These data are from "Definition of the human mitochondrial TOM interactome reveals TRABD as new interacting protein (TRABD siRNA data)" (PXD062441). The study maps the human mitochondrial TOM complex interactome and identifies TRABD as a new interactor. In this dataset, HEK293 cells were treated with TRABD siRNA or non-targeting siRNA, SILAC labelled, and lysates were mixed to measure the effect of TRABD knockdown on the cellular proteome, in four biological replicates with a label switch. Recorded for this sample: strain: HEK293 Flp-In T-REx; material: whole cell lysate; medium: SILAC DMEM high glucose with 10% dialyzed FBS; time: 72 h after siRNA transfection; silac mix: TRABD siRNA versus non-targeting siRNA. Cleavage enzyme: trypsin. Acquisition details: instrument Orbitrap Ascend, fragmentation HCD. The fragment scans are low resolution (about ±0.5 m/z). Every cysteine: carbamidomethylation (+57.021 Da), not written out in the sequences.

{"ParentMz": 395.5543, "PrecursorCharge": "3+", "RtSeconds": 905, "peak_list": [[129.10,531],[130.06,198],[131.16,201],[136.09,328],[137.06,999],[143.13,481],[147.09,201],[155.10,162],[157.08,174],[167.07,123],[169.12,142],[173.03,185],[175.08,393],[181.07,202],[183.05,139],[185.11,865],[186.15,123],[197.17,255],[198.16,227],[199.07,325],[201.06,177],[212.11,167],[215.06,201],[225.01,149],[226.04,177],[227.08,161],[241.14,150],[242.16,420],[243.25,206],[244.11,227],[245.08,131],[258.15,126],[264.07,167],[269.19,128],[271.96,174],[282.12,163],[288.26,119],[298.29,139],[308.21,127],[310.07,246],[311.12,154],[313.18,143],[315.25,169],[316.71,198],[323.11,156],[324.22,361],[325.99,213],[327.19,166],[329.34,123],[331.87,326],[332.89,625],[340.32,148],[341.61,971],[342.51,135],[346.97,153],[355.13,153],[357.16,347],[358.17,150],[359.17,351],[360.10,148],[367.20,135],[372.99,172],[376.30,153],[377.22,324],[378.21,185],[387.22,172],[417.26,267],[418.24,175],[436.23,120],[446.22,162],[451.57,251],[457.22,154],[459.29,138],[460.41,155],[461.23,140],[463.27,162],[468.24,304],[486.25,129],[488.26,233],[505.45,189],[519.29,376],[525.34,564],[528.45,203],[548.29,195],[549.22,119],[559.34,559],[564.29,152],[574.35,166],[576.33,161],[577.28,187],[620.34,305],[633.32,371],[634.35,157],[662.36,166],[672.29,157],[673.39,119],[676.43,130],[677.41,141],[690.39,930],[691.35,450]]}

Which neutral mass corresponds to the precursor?
Result 1183.641 Da; calc: (m/z − 1.00728) × 3.

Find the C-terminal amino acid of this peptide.
Arginine (R)

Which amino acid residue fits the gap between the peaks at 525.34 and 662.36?
Observed 137.02, residue mass 137.06, matched to histidine (H).

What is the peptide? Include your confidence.
1. GAK(+8.01)EEHGGLIR(+10.01) 0.99

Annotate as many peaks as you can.
185.11 y_1, 298.29 y_2, 468.24 y_4, 525.34 y_5, 662.36 y_6, 331.87 y_6^2, 564.29 y_10^2, 129.10 b_2, 359.17 b_7^2

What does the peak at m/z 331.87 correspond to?
At m/z 331.87: y_6^2, corresponding to the last 6 residues (HGGLIR), charge 2+.